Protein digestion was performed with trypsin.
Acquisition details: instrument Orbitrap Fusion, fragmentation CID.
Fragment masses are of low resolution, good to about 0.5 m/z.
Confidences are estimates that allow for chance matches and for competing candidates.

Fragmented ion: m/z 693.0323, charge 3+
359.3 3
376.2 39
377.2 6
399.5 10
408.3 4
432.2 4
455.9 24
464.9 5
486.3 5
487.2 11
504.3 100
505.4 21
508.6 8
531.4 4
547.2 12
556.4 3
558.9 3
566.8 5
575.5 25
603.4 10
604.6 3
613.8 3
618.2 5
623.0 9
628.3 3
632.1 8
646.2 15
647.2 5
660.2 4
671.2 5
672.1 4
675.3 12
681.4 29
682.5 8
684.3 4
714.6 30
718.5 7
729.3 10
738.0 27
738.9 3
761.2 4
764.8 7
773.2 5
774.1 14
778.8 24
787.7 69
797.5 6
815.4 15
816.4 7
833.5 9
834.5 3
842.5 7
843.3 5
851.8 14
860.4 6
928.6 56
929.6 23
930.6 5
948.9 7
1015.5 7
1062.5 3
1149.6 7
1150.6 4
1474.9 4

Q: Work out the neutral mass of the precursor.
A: First m/z − 1.00728, then × 3: 2076.075 Da.

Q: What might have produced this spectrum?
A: [+229.1629]-EQGK[+42.0106]TISNDDDVQK[+229.1629] [0.99]

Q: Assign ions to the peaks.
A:
ion	m/z
y2	504.3
b12²⁺	787.7
b6	928.6
y1	376.2
b4	714.6
b11²⁺	738.0
y8²⁺	575.5
b12-NH3²⁺ or b12-H2O²⁺	778.8
b6-H2O²⁺	455.9
b6 isotope	929.6
y2 isotope	505.4
b5	815.4
b13²⁺	851.8
b2	487.2
b11-H2O²⁺ or b11-NH3²⁺	729.3
y3	603.4
b5-H2O²⁺	399.5
y5	833.5
b9²⁺ or y9-H2O²⁺	623.0
y9²⁺	632.1
y4	718.5
b7	1015.5
y8	1149.6
y1 isotope	377.2
b5-H2O	797.5
b6²⁺	464.9
y2-H2O	486.3
y8 isotope	1150.6
b11	1474.9
y7	1062.5
y3 isotope	604.6
y5 isotope	834.5

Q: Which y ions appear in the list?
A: y1, y2, y3, y4, y5, y7, y8 and y9.